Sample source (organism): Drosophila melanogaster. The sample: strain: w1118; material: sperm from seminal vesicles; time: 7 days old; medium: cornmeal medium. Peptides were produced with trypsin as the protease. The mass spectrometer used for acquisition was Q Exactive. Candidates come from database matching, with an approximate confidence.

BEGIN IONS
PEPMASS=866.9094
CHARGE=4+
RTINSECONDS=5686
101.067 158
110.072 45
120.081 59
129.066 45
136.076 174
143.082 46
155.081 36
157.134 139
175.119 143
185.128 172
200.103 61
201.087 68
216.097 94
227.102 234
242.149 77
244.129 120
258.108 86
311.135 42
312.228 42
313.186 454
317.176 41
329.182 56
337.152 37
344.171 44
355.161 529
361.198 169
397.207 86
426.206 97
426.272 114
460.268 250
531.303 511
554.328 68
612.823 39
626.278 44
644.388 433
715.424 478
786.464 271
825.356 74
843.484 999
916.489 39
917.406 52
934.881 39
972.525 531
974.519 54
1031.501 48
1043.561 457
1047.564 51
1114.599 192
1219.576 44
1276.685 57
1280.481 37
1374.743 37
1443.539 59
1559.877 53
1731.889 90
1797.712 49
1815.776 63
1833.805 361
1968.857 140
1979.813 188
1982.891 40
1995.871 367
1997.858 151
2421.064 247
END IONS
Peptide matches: {"ALQLQGM[Oxidation]YEVHVDSMDYPEQAAEGAALAVWR": "moderate", "ALQLQGMYEVHVDSM[Oxidation]DYPEQAAEGAALAVWR": "very weak"}
Protein: Cytosol aminopeptidase (loopin-1, Q7K2S9)
Position in protein: 137-167
Protein's organism: Drosophila melanogaster
Neutral mass: 3463.608 Da
Fragment matches (first sequence): 110.072 (imm. H); 129.066 (int GA); 136.076 (imm. Y); 143.082 (int AA); 157.134 (a2); 175.119 (y1); 185.128 (b2); 200.103 (int QA); 201.087 (int AE); 227.102 (int PE); 242.149 (int LQ); 258.108 (int EQ); 313.186 (b3); 337.152 (int PEQ-18); 344.171 (y2-17); 355.161 (int PEQ); 361.198 (y2); 426.272 (b4); 460.268 (y3); 531.303 (y4); 554.328 (b5); 612.823 (y12-18^2); 626.278 (int PEQAAE); 644.388 (y5); 715.424 (y6); 786.464 (y7); 843.484 (y8); 917.406 (b16^2); 972.525 (y9); 1043.561 (y10); 1114.599 (y11); 1833.805 (b16)